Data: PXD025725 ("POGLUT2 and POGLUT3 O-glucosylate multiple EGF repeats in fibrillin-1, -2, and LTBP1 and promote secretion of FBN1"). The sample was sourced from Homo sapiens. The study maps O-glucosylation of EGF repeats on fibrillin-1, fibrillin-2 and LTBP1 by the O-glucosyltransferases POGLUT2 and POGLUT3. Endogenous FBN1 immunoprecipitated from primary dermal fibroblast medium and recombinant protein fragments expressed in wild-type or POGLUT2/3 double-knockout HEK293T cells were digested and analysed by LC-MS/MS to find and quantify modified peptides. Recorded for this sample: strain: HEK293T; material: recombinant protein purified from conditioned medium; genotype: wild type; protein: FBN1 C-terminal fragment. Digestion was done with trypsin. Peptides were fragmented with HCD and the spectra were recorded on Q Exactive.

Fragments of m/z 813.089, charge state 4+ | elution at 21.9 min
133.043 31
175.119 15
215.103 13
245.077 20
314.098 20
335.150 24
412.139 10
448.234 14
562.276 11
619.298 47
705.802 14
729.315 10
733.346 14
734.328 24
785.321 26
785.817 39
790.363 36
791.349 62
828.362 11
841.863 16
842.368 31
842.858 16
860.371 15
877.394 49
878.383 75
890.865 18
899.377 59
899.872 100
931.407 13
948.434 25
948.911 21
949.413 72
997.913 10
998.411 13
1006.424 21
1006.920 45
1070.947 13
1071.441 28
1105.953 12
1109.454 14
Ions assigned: 175.119 (y1 +R), 335.150 (y2 +C[Carbamidomethyl]), 448.234 (y3 +L), 562.276 (y4 +N), 619.298 (y5 +G), 734.328 (y6 +N[Deamidated]), 791.349 (y7 +G), 878.383 (y8 +S), 949.413 (y9 +A), 1109.454 (y10 +C[Carbamidomethyl]), 412.139 (b3 +C[Carbamidomethyl]NH), 729.315 (b6 +GFI), 785.321 (b13++), 841.863 (b14++ +I), 899.377 (b15++ +D), 948.911 (b16++ +V), 1006.424 (b17++ +D), 1070.947 (b18++ +E), 860.371 (y8-H2O), 931.407 (y9-H2O), 890.865 (b15-NH3++), 997.913 (b17-NH3++), 133.043 (a1), 215.103 (int DV), 245.077 (int DE), 785.817 (b13++ iso1), 842.368 (b14++ iso1), 899.872 (b15++ iso1), 998.411 (b17-NH3++ iso1), 1006.920 (b17++ iso1), 1071.441 (b18++ iso1)
Potential peptides:
  C[Carbamidomethyl]NHGFILSHNNDC[Carbamidomethyl]IDVDEC[Carbamidomethyl]ASGN[Deamidated]GNLC[Carbamidomethyl]R, 95%
Explained intensity: 82%
Measured neutral mass: 3248.327 Da
Order not fixed by the main ion series: C1-H3, G4-I6, L7-C13